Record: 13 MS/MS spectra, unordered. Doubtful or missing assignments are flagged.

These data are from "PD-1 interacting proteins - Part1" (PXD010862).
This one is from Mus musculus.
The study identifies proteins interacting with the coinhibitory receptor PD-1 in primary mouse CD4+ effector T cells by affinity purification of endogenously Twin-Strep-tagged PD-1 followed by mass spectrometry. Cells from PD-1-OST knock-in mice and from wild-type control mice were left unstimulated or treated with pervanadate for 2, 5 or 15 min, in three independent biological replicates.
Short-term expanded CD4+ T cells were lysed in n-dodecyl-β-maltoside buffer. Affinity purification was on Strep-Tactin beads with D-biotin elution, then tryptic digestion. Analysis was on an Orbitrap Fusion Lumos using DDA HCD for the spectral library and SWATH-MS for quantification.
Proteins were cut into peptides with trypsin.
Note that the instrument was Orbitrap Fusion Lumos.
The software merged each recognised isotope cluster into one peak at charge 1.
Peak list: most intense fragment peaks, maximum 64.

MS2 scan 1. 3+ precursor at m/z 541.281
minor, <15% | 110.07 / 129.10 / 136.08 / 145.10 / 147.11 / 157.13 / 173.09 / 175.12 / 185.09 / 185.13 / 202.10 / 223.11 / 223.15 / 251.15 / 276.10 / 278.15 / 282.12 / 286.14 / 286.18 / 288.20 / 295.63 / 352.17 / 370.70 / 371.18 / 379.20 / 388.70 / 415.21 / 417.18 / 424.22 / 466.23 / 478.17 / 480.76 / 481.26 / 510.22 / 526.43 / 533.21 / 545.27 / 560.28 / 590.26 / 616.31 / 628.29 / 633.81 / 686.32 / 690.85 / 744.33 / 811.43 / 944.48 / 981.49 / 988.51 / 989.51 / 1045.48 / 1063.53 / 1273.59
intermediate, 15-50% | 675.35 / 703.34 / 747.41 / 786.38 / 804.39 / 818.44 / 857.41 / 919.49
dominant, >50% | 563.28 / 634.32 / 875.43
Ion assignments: 129.10: y1-H2O; 145.10: TA-CO internal; 147.11: y1; 157.13: AL-CO internal; 173.09: TA internal; 185.09: PS internal; 185.13: AL internal; 276.10: b2; 278.15: y2; 286.14: PST internal; 286.18: ITA internal; 295.63: b4 2+; 352.17: b5 2+; 379.20: y3; 415.21: EITA internal; 417.18: PSTM internal; 466.23: y4; 545.27: y5-H2O; 563.28: y5; 590.26: b4; 616.31: y6-H2O; 634.32: y6; 675.35: a5; 686.32: b5-NH3; 703.34: b5; 747.41: y7; 786.38: b6-H2O; 804.39: b6; 811.43: b7-CH4SO; 818.44: y8; 857.41: b7-H2O; 875.43: b7; 919.49: y9; 988.51: b8; 989.51: b8 iso1
Match: M(ox)QK(cam)EITALAPSTMK
How sure: 0.40
Next best: M(ox)QKE(cam)ITALAPSTMK (confidence 0.20); (cam)-M(ox)QKEITALAPSTMK (confidence 0.15)

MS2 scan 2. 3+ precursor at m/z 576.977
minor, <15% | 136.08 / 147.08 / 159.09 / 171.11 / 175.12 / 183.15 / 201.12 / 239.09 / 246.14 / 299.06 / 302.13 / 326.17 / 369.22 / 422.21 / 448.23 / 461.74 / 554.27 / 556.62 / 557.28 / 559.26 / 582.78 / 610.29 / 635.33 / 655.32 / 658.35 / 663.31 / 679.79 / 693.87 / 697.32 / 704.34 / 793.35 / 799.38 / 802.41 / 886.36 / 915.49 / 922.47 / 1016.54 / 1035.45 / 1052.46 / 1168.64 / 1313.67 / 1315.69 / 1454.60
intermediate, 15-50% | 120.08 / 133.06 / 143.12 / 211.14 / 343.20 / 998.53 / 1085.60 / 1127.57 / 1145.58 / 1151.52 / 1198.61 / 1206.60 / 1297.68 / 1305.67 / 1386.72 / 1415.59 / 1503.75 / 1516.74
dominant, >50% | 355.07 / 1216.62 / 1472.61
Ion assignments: 133.06: y1; 143.12: a2; 171.11: b2; 246.14: y2; 302.13: TEA internal; 326.17: y3-NH3; 343.20: y3; 658.35: b12 2+; 663.31: b6; 693.87: b13 2+; 1085.60: b10; 1168.64: b11-H2O; 1297.68: b12-H2O; 1315.69: b12; 1386.72: b13
Match: VAPEEHPVLLTEAPLN
How sure: 0.90
Next best: n/a
Share of listed intensity explained: 23%; Peptide ends: one end was not made by the enzyme

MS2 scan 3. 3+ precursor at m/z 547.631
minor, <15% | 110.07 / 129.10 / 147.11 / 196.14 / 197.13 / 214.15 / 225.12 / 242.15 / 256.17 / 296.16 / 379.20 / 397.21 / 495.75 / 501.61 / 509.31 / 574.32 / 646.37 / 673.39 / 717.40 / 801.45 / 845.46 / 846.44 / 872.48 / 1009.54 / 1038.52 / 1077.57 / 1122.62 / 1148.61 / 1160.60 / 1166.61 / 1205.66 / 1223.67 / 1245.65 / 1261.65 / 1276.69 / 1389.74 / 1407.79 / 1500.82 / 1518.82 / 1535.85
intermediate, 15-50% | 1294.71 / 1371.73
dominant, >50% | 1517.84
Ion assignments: 110.07: immonium H; 129.10: y1-H2O; 147.11: y1; 214.15: a2; 225.12: b2-NH3; 242.15: b2; 296.16: b3-NH3; 397.21: b4-NH3; 509.31: b5-H2O; 646.37: b6-H2O; 717.40: b7-H2O; 845.46: b8-H2O; 846.44: b8-NH3; 1160.60: b11-H2O
Match: QIATLHAQVTDMK(cam)K
How sure: 0.25
Next best: QIATLHAQVTDM(cam)KK (confidence 0.10)

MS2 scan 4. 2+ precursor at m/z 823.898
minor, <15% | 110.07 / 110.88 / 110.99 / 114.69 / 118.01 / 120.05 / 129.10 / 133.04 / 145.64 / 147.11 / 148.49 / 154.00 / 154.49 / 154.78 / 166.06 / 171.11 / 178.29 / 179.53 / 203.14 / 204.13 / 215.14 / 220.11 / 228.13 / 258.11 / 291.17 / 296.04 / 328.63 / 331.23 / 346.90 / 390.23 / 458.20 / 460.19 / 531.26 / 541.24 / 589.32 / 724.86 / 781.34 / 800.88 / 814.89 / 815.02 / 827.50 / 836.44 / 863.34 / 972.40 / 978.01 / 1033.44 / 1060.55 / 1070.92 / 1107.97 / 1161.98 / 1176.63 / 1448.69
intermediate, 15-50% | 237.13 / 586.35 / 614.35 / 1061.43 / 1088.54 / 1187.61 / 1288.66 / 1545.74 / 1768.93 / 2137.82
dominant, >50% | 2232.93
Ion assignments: 129.10: y1-H2O; 133.04: immonium C(cam); 147.11: y1; 171.11: a2; 204.13: y2; 291.17: y3; 390.23: y4; 458.20: PC(cam)TV internal; 460.19: b4; 541.24: b5-H2O; 586.35: y6; 814.89: precursor-H2O 2+; 1033.44: a9; 1061.43: b9; 1088.54: y10; 1187.61: y11; 1288.66: y12; 1448.69: y13; 1545.74: y14
Match: TPC(cam)TVS(fo)C(cam)NIPVVSGK
How sure: 0.80
Next best: n/a

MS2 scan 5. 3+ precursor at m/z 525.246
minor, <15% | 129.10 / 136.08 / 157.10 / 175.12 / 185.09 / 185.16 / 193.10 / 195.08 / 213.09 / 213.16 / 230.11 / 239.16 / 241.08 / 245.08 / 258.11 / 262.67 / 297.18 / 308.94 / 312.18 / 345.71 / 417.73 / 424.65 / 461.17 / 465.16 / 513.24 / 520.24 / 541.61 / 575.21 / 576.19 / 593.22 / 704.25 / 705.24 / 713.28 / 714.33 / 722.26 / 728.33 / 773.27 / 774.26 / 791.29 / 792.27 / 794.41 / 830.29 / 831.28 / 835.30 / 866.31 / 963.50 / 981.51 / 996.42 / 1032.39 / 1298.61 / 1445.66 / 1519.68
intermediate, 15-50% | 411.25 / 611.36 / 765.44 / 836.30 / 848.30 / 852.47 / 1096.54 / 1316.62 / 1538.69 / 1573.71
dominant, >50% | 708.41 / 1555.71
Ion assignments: no ion series assigned
Match: unassigned

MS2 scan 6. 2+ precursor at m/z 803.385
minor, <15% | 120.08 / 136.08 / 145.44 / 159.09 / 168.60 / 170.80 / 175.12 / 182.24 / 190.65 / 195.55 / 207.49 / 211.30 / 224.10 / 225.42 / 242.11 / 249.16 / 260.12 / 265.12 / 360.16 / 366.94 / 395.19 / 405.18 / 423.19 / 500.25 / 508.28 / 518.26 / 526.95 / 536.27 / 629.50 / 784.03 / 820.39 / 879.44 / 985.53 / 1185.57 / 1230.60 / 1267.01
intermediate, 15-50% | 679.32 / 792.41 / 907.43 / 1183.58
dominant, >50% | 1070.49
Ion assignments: 120.08: immonium F; 136.08: immonium Y; 175.12: y1; 242.11: b3-H2O; 260.12: b3; 265.12: TY internal; 395.19: a4; 405.18: b4-H2O; 423.19: b4; 508.28: a5; 518.26: b5-H2O; 536.27: b5; 679.32: y5; 792.41: y6; 907.43: y7; 1070.49: y8; 1183.58: y9
Match: GTTYIYDIPEMFR
How sure: 0.99
Next best: n/a
Share of listed intensity explained: 88%; Source protein: Acetyl-CoA carboxylase 1 (Acaca, Q5SWU9); Peptide ends: one end was not made by the enzyme

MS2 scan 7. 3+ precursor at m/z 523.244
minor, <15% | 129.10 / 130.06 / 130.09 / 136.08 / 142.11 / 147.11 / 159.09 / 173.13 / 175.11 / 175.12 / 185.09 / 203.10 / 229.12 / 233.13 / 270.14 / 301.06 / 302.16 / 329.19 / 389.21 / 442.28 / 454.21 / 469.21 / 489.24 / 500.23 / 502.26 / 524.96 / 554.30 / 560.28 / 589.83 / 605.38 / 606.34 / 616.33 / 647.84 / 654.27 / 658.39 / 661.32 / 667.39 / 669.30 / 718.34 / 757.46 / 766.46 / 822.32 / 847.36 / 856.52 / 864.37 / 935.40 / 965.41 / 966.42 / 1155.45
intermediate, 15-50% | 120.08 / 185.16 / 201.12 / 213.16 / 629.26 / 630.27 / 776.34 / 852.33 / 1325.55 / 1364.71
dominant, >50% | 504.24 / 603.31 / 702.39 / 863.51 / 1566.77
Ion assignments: 129.10: y1-H2O; 130.09: y1-NH3; 147.11: y1; 185.16: a2; 201.12: y2-NH3; 213.16: b2; 302.16: y6 2+; 389.21: y4; 504.24: y5; 603.31: y6; 852.33: b8; 965.41: b9; 1155.45: y11
Match: LVSIGAEEIVDGNAK with an iron(III) ion in place of three protons (+52.911 Da); the site is not settled
How sure: 0.90
Next best: n/a
Source protein: Alpha-actinin-4 (Actn4, P57780)

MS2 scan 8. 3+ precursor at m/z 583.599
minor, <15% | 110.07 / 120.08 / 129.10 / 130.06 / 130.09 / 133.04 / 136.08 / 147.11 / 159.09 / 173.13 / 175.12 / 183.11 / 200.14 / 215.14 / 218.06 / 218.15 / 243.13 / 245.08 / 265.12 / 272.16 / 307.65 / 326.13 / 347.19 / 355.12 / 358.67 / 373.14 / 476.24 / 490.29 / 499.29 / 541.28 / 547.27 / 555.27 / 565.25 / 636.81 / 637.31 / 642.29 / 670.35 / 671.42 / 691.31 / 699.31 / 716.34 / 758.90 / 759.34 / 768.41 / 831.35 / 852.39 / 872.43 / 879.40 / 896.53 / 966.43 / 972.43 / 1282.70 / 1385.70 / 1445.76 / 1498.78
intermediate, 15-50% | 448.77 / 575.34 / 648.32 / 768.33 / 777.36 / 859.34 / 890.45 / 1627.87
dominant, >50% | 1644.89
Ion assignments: 129.10: y1-H2O; 130.09: y1-NH3; 133.04: immonium C(cam); 147.11: y1; 200.14: y2-H2O; 218.15: y2; 347.19: y3; 476.24: y4; 547.27: y5; 642.29: b6; 648.32: y6; 699.31: b7; 759.34: y7-H2O; 777.36: y7; 831.35: a8; 859.34: b8; 872.43: y8-H2O; 890.45: y8; 972.43: b9
Match: KMED(-h2o)GVGC(cam)LETAEEAK
How sure: 0.45
Next best: KME(-h2o)DGVGC(cam)LETAEEAK (confidence 0.40)
Source protein: Myosin-9 (Myh9, Q8VDD5)

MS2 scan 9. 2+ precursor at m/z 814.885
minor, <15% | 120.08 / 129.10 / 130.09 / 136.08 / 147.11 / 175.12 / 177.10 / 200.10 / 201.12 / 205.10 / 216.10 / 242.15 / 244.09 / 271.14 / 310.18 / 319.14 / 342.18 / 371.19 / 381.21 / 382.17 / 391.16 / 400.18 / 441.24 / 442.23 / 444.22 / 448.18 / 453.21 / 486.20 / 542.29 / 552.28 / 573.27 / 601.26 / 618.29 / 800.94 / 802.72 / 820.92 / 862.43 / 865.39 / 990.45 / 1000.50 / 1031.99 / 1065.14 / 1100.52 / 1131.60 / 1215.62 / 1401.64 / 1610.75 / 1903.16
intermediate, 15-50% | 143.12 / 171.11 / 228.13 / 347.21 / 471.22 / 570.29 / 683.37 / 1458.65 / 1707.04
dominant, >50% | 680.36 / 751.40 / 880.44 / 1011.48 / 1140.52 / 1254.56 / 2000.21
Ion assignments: 120.08: immonium F; 129.10: y1-H2O; 130.09: y1-NH3; 136.08: immonium Y; 143.12: a2; 147.11: y1; 171.11: b2; 177.10: GF-CO internal; 205.10: GF internal; 216.10: NE-CO internal; 228.13: b3; 244.09: NE internal; 310.18: y2; 319.14: GFN internal; 371.19: APTT internal; 381.21: y3; 391.16: FNE internal; 448.18: GFNE internal; 601.26: b6-NH3; 618.29: b6; 680.36: y6; 751.40: y7; 862.43: y8-H2O; 880.44: y8; 1011.48: y9; 1140.52: y10; 1254.56: y11; 1401.64: y12; 1458.65: y13
Match: AVGFNEMEAPTTAYK
How sure: 0.99
Next best: n/a
Share of listed intensity explained: 64%; Source protein: Hematopoietic lineage cell-specific protein (Hcls1, P49710); Peptide ends: one end was not made by the enzyme

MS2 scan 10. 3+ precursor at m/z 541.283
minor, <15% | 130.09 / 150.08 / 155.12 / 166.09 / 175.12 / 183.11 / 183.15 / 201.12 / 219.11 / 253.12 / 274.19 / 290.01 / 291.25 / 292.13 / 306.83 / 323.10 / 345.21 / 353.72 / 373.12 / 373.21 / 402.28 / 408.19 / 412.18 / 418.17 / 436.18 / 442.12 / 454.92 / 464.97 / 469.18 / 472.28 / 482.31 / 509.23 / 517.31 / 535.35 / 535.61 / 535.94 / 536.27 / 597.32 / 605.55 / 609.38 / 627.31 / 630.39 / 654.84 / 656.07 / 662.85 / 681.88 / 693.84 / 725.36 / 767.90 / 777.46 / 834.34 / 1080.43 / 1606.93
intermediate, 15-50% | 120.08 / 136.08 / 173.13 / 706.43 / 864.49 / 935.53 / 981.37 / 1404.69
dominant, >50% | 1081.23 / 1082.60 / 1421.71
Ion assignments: 120.08: immonium F; 173.13: a2; 175.12: y1; 183.11: b2-H2O; 201.12: b2; 219.11: FA internal; 274.19: y2; 402.28: y3; 412.18: b4; 517.31: y4; 630.39: y5; 662.85: y11 2+; 767.90: y13 2+; 777.46: y6; 864.49: y7; 935.53: y8; 1082.60: y9; 1404.69: y12-NH3; 1421.71: y12
Match: SLN(-nh3)NQFASFIDKVR
How sure: 0.55
Next best: SLNNQ(-nh3)FASFIDKVR (confidence 0.15)

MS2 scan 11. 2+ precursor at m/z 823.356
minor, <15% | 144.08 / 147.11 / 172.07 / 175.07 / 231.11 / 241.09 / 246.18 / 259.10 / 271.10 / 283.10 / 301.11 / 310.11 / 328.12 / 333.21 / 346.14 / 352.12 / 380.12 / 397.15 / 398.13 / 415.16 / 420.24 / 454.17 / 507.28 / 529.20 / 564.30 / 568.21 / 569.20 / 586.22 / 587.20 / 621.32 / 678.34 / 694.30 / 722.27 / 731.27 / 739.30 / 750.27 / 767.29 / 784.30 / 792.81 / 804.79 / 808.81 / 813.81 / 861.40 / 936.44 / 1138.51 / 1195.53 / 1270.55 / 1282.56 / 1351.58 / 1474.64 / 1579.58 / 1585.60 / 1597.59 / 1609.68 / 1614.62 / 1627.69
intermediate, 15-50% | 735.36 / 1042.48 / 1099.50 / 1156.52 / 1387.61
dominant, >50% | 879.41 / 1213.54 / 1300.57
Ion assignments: 144.08: a2; 147.11: y1; 172.07: b2; 175.07: SS internal; 231.11: a3; 241.09: b3-H2O; 246.18: y2; 259.10: b3; 328.12: b4-H2O; 333.21: y3; 346.14: b4; 415.16: b5-H2O; 420.24: y4; 507.28: y5; 529.20: b7-H2O; 564.30: y6; 586.22: b8-H2O; 621.32: y7; 678.34: y8; 694.30: y17 2+; 735.36: y9; 739.30: a9; 767.29: b9; 861.40: y11-H2O; 879.41: y11; 1042.48: y12; 1099.50: y13; 1138.51: y14-H2O; 1156.52: y14; 1195.53: y15-H2O; 1213.54: y15; 1282.56: y16-H2O; 1300.57: y16; 1387.61: y17; 1474.64: y18
Match: (cam)-GGSSSGGGYGSGGGGSSSVK
How sure: 0.30
Next best: n/a

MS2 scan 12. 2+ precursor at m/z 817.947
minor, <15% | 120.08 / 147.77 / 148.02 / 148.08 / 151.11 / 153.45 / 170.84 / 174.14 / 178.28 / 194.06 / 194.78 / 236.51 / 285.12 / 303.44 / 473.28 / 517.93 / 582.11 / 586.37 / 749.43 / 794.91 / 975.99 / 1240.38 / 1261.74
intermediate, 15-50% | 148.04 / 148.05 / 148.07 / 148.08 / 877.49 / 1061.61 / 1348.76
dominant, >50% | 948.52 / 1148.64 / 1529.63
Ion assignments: 473.28: y4; 586.37: y5; 749.43: y6; 877.49: y7; 948.52: y8; 1061.61: y9; 1148.64: y10; 1261.74: y11; 1348.76: y12
Match: GSAASISLAQYLINAR
How sure: 0.99
Next best: n/a
Share of listed intensity explained: 45%; Source protein: Poly(rC)-binding protein 1 (Pcbp1, P60335); Peptide ends: one end was not made by the enzyme

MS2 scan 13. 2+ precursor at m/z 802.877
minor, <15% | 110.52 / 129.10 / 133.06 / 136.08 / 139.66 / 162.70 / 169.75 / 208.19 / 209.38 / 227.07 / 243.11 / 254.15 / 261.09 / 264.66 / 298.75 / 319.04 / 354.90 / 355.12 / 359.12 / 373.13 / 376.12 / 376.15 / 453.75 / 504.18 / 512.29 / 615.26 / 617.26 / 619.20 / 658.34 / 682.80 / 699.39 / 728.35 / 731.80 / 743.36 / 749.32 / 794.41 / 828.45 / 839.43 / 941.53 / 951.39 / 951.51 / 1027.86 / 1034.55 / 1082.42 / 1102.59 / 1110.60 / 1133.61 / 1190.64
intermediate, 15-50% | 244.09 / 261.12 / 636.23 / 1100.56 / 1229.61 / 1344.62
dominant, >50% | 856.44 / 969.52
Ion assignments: 133.06: y1; 243.11: y2-H2O; 244.09: y2-NH3; 261.09: ME internal; 261.12: y2; 355.12: EDQ-H2O internal; 359.12: y3-NH3; 373.13: EDQ internal; 376.12: MED internal; 376.15: y3; 619.20: y5-NH3; 636.23: y5; 743.36: b6; 749.32: y6; 828.45: a7; 856.44: b7; 941.53: a8; 951.51: b8-H2O; 969.52: b8; 1100.56: b9; 1229.61: b10; 1344.62: b11
Match: KLEEDQIIMEDQN
How sure: 0.99
Next best: n/a
Share of listed intensity explained: 80%; Source protein: Myosin-9 (Myh9, Q8VDD5); Peptide ends: one end was not made by the enzyme